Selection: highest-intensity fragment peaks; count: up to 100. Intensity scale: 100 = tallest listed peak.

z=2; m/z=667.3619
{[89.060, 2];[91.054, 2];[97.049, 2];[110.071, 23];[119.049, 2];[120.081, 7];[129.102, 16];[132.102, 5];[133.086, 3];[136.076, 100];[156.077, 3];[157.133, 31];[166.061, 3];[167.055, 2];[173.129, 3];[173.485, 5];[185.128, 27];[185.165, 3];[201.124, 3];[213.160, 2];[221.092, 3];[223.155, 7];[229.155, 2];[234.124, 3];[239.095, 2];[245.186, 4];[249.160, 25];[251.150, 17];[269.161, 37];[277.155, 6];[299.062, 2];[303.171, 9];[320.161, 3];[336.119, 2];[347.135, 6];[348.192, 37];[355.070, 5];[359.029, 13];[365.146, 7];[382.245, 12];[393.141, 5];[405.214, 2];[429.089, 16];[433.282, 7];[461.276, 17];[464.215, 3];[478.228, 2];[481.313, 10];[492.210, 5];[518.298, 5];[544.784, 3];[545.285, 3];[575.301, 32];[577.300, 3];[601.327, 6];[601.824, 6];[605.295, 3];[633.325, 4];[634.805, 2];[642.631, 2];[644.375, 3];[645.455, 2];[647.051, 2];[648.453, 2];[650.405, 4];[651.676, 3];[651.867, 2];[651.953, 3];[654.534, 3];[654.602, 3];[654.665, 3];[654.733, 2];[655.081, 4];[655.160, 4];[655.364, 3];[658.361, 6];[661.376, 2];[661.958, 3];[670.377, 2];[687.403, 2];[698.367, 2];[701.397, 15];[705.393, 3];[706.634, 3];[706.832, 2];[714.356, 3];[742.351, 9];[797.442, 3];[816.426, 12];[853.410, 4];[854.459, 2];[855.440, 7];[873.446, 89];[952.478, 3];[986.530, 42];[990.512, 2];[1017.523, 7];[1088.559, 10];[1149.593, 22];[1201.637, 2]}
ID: ALYIGDGYVIHL
Certainty: confident
Theoretical neutral mass: 1332.7078 Da
Error: +1.1 ppm
Explained intensity: 69%
Cleavages seen: 10 of 11
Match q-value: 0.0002
From protein: Phospholipase A and acyltransferase 4 (PLAAT4, Q9UL19)
Protein positions: 25-36
Residues whose order the peaks leave open: A1-L2
What each peak is: imm H at 110.07, y1 at 132.10, imm Y at 136.08, a2 at 157.13, b2 at 185.13, int. VI-CO at 185.17, int. VI at 213.16, int. GY at 221.09, int. LY-CO at 249.16, y2-H2O at 251.15, y2 at 269.16, int. LY at 277.16, int. GYV at 320.16, int. DGY at 336.12, b3 at 348.19, y3 at 382.25, int. GDGY at 393.14, a4 at 433.28, b4 at 461.28, y4 at 481.31, b5 at 518.30, y10(2+) at 575.30, b6 at 633.33, y5 at 644.38, p-H2O(2+) at 658.36, y6 at 701.40, y7 at 816.43, b8 at 853.41, y8-H2O at 855.44, y8 at 873.45, b9 at 952.48, y9 at 986.53, y10 at 1149.59

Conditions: Sample from Homo sapiens. Sample conditions: run type: fraction series; strain: SK-N-MC expressing HLA-A*02:01; material: cells; health: Ewing sarcoma; treatment: interferon gamma; dose: 100 IU/mL; time: 24 h; extract: HLA class I peptides (bb7.2 immunoprecipitation); fraction: 6. Data were acquired on peptides that had not been treated with a protease. Instrument used: Orbitrap Fusion. Fragmentation used: HCD.